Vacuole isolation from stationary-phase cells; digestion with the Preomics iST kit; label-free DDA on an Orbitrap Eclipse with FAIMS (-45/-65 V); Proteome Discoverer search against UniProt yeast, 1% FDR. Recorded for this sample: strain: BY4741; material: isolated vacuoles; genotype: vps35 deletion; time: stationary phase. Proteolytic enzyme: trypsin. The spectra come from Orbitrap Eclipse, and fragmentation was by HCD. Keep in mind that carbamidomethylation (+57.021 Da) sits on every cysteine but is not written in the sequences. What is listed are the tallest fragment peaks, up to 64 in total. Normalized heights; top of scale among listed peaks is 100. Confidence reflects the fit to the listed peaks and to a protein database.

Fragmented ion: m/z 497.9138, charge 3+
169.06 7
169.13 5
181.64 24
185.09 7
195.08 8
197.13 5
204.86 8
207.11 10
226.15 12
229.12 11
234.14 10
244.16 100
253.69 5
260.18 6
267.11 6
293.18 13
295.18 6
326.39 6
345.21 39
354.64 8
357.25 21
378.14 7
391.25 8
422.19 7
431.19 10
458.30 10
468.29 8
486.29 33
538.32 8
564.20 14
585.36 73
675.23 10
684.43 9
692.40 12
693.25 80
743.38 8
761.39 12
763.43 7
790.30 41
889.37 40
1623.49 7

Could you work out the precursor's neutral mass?
1490.720 Da [(m/z − 1.00728) × 3].

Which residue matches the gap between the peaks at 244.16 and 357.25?
The step is 113.09; leucine or isoleucine (L/I) has residue mass 113.08 and matches it.

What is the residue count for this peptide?
Its length is 13 residues.

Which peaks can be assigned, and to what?
y2 at 244.16, b6-H2O at 693.25, y5 at 585.36, b7-H2O at 790.30, b8-H2O at 889.37, y4 at 486.29, y3 at 357.25, b5-H2O at 564.20, y5++ at 293.18, y2-H2O at 226.15, int VE at 229.12, y6 at 684.43, int PVVEI at 538.32, y7++ at 391.25, b2-H2O at 169.06, int EH at 267.11, int PV at 197.13, int PV-CO at 169.13

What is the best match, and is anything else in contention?
EGEEHEPVVEIPK [0.99]